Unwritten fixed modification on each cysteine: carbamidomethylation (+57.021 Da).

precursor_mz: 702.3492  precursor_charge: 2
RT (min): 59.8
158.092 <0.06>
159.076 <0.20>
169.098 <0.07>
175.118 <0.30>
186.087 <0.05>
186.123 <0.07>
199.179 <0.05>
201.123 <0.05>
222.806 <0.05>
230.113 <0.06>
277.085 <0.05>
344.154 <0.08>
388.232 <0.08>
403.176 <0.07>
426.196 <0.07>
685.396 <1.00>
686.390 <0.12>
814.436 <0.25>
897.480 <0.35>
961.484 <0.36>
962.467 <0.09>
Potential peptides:
* TGANVM[Oxidation]EPSIAAAR (99%)
Mods: oxidation on M6
Chemical formula: C57H98N18O21S
Calculated monoisotopic mass: 1402.6875 Da
Intensity explained: 85%
Backbone bonds with an ion: 8 of 13
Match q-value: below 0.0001
Protein match: Methylmalonyl-CoA mutase (SPO0368, Q5LXF8)
Labelled peaks:
y1-NH3	158.092
b2	159.076
y1	175.118
AN internal	186.087
SI internal	201.123
b3	230.113
M[Oxidation]E internal	277.085
b4	344.154
y4	388.232
b5-NH3	426.196
y7	685.396
y8	814.436
y9-CH4SO	897.480
y9	961.484

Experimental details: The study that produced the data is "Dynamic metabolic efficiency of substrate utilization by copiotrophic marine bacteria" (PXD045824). The study covers Alteromonas macleodii and Ruegeria pomeroyi DSS-3. Protein digestion was performed with trypsin. The instrument in this experiment was Orbitrap Fusion.